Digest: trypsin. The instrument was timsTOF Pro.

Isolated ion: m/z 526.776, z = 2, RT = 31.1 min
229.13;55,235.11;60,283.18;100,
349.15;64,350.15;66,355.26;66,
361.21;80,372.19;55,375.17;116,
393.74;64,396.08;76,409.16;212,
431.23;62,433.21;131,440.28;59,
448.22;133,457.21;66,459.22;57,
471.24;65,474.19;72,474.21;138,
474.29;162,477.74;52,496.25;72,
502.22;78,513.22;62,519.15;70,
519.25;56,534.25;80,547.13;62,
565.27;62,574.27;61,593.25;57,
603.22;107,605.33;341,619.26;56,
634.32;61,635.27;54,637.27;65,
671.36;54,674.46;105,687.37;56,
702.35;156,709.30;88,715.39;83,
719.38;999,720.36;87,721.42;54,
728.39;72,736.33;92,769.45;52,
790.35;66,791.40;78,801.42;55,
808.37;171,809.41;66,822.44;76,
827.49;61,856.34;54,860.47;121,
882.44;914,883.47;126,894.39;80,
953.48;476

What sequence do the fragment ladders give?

The neutral mass calculated from the precursor m/z 526.776 and charge 2+ is 1051.537 Da.

y-ion ladder, read starting at the C-terminus, from H2O plus a proton (19.018):
y? 361.21: +342.19 = a gap consistent with R + W
y? 474.29: +113.08 = L/I
y? 605.33: +131.04 = M
y? 719.38: +114.05 = N
y? 882.44: +163.06 = Y
y? 953.48: +71.04 = A
MH+ exceeds the last y ion by 99.06, corresponding to V

Partial sequence: VAYNML[342.19 Da]. I and L are not distinguished.

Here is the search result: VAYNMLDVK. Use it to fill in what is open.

342.19 = DVK (calculated 342.190)
Peptide mass: 1051.537 Da (calculated).

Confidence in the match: 0.99
Assignments: [(361.21, "y3"), (409.16, "int(YNM)"), (433.21, "y7-NH3 2+"), (448.22, "b4"), (474.29, "y4"), (605.33, "y5"), (702.35, "y6-NH3"), (719.38, "y6"), (790.35, "b7-NH3"), (882.44, "y7"), (953.48, "y8")]